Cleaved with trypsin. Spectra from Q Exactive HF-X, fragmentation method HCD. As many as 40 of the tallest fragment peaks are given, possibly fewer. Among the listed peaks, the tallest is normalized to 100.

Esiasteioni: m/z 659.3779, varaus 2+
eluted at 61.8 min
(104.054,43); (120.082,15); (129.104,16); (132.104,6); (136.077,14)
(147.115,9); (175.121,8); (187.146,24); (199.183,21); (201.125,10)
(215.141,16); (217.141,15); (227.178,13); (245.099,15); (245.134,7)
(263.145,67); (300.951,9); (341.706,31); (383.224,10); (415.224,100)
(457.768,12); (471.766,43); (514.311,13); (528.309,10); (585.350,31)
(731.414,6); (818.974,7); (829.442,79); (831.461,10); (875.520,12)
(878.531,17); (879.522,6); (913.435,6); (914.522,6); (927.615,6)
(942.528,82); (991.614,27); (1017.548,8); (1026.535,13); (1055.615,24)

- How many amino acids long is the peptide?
  A total of 11 residues.

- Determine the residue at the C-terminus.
  Leucine or isoleucine, symbol L/I.

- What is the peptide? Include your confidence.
  KPM[+15.9949]VLPM[+15.9949]LIMI, probability 98%

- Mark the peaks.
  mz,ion
415.22,b(7)++
942.53,b(8)
829.44,b(7)
263.15,y(2)
471.77,b(8)++
104.05,imm. M
341.71,b(6)++
585.35,b(5)
991.61,b(9)-CH4SO
1055.62,b(9)
199.18,int LI-CO
878.53,b(8)-CH4SO
245.10,int PM[+15.9949]
227.18,int LI
528.31,b(9)++
245.13,y(2)-H2O
132.10,y(1)

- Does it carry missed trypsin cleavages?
  Zero.

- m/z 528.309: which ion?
  m/z 528.309 corresponds to b(9)++, i.e. the first 9 residues (KPMVLPMLI), charge 2+.

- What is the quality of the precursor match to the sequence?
  A theoretical m/z of 659.3708 puts the error at +10.8 ppm.

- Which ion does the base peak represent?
  m/z 415.224 is assigned as b(7)++, that is, the first 7 residues (KPMVLPM), charge 2+.